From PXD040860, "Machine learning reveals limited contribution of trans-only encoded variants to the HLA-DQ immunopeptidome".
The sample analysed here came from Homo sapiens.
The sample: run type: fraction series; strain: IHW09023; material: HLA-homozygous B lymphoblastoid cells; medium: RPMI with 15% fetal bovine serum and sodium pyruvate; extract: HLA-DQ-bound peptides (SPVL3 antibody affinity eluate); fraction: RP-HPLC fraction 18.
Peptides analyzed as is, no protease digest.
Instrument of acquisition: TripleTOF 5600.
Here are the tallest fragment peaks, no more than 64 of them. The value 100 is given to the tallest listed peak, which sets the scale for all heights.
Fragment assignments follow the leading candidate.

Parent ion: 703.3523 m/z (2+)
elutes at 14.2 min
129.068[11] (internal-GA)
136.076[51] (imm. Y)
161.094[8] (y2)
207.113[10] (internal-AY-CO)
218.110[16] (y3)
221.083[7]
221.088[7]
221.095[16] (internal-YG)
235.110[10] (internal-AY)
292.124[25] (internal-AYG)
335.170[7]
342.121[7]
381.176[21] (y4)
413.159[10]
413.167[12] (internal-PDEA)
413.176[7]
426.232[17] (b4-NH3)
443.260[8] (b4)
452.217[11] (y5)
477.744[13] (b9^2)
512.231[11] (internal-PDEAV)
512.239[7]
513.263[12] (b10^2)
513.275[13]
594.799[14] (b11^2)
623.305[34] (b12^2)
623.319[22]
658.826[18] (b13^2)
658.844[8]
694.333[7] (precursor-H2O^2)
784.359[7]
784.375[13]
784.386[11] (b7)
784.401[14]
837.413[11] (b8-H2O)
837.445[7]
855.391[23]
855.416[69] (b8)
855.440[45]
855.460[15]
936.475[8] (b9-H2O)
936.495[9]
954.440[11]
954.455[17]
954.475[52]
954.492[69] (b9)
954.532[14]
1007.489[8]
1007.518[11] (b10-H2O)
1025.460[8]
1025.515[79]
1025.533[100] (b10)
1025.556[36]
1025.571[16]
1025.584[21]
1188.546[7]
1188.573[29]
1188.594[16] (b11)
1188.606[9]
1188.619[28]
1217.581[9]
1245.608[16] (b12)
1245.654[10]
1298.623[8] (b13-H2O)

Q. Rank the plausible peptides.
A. KSINPDEAVAYGAA
Confidence: confident, 99%